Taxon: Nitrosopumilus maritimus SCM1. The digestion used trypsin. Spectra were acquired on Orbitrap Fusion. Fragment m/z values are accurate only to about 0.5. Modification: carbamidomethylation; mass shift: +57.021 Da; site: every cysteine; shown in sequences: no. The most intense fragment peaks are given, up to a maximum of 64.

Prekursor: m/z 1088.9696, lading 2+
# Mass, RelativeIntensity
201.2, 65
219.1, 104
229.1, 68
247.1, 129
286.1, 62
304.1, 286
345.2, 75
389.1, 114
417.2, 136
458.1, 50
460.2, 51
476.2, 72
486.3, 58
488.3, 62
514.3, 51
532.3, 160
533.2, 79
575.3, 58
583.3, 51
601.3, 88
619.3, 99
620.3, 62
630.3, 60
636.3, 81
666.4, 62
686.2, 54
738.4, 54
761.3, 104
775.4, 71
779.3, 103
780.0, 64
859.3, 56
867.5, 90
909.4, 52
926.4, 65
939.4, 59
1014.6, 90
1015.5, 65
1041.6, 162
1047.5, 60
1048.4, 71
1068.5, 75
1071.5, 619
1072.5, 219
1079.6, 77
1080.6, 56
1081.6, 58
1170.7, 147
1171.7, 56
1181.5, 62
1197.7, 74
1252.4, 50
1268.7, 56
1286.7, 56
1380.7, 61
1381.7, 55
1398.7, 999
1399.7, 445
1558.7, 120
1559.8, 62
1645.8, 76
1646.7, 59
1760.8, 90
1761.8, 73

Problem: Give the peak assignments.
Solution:
575.3  y5
738.4  y6
867.5  y7
1014.6  y8
1071.5  y9
1170.7  y10
1398.7  y12
1558.7  y13
780.0  y13^2
1645.8  y14
1760.8  y15
247.1  b2
304.1  b3
417.2  b4
532.3  b5
619.3  b6
779.3  b7
201.2  y2-NH3
1380.7  y12-H2O
229.1  b2-H2O
286.1  b3-H2O
514.3  b5-H2O
601.3  b6-H2O
761.3  b7-H2O
219.1  a2
389.1  a4
1015.5  y8 iso1
1072.5  y9 iso1
1171.7  y10 iso1
1399.7  y12 iso1
1559.8  y13 iso1
1646.7  y14 iso1
1761.8  y15 iso1

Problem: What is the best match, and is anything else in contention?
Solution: DMGLDSCPMVGFEYDELAK [99%]

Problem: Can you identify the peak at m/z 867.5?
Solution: What appears at m/z 867.5 is y7, namely the last 7 residues (EYDELAK), charge 1+.

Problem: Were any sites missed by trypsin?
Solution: No.

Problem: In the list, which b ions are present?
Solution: b2, b3, b4, b5, b6 and b7.

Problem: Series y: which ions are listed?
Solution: y5, y6, y7, y8, y9, y10, y12, y13, y14 and y15.